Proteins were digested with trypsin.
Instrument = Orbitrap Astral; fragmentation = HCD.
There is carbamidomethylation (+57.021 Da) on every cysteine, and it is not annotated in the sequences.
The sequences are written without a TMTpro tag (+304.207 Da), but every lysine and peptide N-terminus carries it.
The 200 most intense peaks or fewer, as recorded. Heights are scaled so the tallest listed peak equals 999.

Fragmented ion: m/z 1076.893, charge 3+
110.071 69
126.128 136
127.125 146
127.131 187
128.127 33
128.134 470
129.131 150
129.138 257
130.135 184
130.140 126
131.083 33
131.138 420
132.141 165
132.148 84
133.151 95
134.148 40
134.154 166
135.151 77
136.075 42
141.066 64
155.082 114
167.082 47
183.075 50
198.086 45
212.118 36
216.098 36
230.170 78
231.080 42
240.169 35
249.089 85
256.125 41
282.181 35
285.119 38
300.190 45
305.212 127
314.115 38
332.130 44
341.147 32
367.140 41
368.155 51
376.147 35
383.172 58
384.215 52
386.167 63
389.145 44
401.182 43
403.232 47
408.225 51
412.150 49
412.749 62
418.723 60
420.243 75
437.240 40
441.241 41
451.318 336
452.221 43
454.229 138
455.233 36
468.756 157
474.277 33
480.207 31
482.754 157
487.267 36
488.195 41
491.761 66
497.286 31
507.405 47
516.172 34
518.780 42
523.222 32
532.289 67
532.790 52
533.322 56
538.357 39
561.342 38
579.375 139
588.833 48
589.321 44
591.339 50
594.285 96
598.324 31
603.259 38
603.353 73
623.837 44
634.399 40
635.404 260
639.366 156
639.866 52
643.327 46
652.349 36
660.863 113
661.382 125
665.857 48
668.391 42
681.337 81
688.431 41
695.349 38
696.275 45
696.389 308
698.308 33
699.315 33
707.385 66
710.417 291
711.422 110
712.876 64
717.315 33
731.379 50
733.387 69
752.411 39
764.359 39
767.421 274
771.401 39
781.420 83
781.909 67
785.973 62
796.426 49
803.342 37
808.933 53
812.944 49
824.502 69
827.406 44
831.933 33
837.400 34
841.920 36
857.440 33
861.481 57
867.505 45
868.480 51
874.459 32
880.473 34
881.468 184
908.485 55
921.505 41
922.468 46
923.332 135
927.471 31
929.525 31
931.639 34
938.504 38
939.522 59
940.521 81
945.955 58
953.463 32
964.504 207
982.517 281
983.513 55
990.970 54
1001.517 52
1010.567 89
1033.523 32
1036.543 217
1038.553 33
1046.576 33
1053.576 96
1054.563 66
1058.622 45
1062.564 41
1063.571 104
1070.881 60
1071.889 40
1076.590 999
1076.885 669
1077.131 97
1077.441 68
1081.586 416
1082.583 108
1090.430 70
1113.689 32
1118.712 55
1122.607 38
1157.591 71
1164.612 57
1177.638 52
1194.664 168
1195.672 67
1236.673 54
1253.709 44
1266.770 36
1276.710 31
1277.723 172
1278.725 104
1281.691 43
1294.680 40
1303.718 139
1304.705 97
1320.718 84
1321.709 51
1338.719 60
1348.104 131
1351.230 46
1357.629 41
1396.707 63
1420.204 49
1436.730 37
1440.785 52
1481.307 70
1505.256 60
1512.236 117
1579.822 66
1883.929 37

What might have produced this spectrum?
DLYANTVLSGGSTM[Oxidation]YPGIADRM[Oxidation]QK - very likely; or DLYANTVLSGGSTM[Oxidation]YP[Oxidation]GIADRMQK - long shot
Localization is not certain.

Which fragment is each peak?
451.32 y1 +K, 579.38 y2 +Q, 591.34 y7²⁺, 945.96 y14²⁺, 420.24 b1 +D, 533.32 b2 +L, 696.39 b3 +Y, 767.42 b4 +A, 881.47 b5 +N, 982.52 b6 +T, 1081.59 b7 +V, 1194.66 b8 +L, 1281.69 b9 +S, 1338.72 b10 +G, 1164.61 y7-NH3, 1396.71 y23-NH3²⁺, 964.50 b6-H2O, 1063.57 b7-H2O, 1177.64 b8-NH3, 1320.72 b10-H2O, 668.39 a3, 1253.71 a9, 1070.88 prec-H2O³⁺, 1076.89 prec³⁺, 282.18 VLS-H2O internal, 300.19 VLS internal, 412.15 TM[Oxidation]Y internal, 454.23 PGIAD internal, 136.08 imm. Y, 305.21 tag ion, 126.13 tag reporter, 127.13 tag reporter, 127.13 tag reporter, 128.13 tag reporter, 128.13 tag reporter, 129.13 tag reporter, 129.14 tag reporter, 130.14 tag reporter, 130.14 tag reporter, 131.14 tag reporter, 132.14 tag reporter, 132.15 tag reporter, 133.15 tag reporter, 134.15 tag reporter, 134.15 tag reporter, 135.15 tag reporter, 455.23 PGIAD internal 13C, 983.51 b6 13C, 1082.58 b7 13C, 1195.67 b8 13C

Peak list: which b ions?
b1, b2, b3, b4, b5, b6, b7, b8, b9 and b10.

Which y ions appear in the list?
y1, y2, y7 and y14.